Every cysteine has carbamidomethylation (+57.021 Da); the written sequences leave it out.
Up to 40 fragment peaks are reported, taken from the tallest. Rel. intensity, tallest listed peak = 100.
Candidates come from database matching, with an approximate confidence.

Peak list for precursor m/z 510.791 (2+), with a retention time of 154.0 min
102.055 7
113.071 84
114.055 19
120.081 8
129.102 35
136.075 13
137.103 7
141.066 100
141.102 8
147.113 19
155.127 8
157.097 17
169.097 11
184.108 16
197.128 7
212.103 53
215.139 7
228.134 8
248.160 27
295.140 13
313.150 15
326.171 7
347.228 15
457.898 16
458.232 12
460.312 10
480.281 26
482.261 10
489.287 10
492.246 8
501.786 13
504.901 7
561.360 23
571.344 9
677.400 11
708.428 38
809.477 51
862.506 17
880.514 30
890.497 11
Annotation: b(1) at 141.066 | a(1) at 113.071 | b(2) at 212.103 | y(7) at 809.477 | y(6) at 708.428 | y(1)-18 at 129.102 | y(8) at 880.514 | y(2) at 248.160 | y(5) at 561.360 | y(1) at 147.113 | y(8)-18 at 862.506 | a(2) at 184.108 | y(3) at 347.228 | b(3) at 313.150 | b(3)-18 at 295.140 | parent-18^2+ at 501.786 | y(4) at 460.312 | immonium F at 120.081 | TI-18 internal at 197.128 | TI internal at 215.139
Candidate sequences:
1) (+43.01)-PATFTIVTK, probability 99%
Modifications: carbamylation on the N-terminus
Formula: C47H77N11O14
Calculated monoisotopic mass: 1019.5651 Da
Source protein: Filamin-C (FLNC, Q14315)
Position in protein: 1877-1885
Protein's organism: Homo sapiens
Residues the ladder does not order: none

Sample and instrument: The specimen is from Homo sapiens. Sample details: material: cells; strain: 143B.TK- and its rho0 derivative (mixed); method: SILAC labelling, Q Exactive; silac mix: rho0 cells versus parental 143B.TK- cells. enzyme=trypsin. Fragmentation mode: HCD.